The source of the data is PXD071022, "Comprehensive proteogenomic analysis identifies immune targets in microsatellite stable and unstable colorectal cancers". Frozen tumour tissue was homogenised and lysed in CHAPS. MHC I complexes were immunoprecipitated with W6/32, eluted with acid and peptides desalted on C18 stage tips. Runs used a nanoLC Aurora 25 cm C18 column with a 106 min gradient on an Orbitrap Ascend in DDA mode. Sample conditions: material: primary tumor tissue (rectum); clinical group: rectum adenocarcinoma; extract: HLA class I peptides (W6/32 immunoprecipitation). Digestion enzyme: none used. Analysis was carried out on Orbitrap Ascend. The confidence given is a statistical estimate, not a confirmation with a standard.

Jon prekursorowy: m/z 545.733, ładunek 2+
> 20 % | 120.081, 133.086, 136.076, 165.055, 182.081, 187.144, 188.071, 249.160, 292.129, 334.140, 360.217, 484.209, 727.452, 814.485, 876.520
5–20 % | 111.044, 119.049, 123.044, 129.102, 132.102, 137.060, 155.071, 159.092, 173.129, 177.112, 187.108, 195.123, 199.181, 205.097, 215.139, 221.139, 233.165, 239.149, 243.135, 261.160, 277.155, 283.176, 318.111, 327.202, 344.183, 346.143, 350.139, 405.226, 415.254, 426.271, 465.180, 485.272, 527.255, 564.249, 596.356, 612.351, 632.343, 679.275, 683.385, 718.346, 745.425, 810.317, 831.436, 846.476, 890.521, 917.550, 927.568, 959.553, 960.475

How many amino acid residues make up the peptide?
Its length is 9 residues.

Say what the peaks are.
120.08 is immonium F, 136.08 is immonium Y, 182.08 is y1, 346.14 is b3, 564.25 is b5, 810.32 is b7

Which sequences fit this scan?
MVDFAMDVY (99%)
Likely co-fragmented peptide: IETILVQSW (2+, m/z 544.80): 205.10 is y1, 243.14 is b2, 292.13 is y2, 344.18 is b3, 632.34 is y5, 745.43 is y6, 846.48 is y7